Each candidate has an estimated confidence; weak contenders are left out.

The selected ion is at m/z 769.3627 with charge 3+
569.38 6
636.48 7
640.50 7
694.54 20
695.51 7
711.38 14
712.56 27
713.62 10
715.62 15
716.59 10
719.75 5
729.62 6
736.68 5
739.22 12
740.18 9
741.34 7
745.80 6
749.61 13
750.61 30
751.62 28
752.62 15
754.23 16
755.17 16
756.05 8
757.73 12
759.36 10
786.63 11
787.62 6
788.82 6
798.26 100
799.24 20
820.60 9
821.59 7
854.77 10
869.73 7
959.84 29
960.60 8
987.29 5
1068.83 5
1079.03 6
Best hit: VASMPLISSTC(cam)DM(ox)VSAAYASTK
Confidence in the match: highly likely, 90%
Modified residues: carbamidomethylation on C11 and oxidation on M13; Molecular formula: C96H160N24O35S3; Calculated monoisotopic mass: 2305.0640 Da; Precursor error: +1.0 ppm; Share of listed intensity explained: 26%; Backbone bonds with an ion: 9 of 21; Protein match: Perilipin-3 (PLIN3, O60664); Protein positions: 29-50; Species: Homo sapiens; Precursor neutral mass: 2305.066 Da; Order not fixed by the main ion series: V1-A2, S3-M4, P5-L6, S9-V14, Y18-K22
Ion assignments:
569.38  y5
640.50  y6
711.38  y7
712.56  b7
713.62  b7+i
754.23  y14²⁺
755.17  b14²⁺
854.77  y16²⁺
959.84  y18²⁺
1068.83  y20²⁺

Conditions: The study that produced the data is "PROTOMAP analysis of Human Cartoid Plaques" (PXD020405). The sample originates from Homo sapiens. Conditions of this sample: material: carotid atherosclerotic plaque tissue; clinical group: carotid atherosclerosis; method: SDS-PAGE in-gel tryptic digest, label-free LC-MS/MS; fraction: gel band 11. The digest was prepared with trypsin. Tandem mass spectra were obtained by CID. MS2 resolution: low (0.5 m/z tolerance).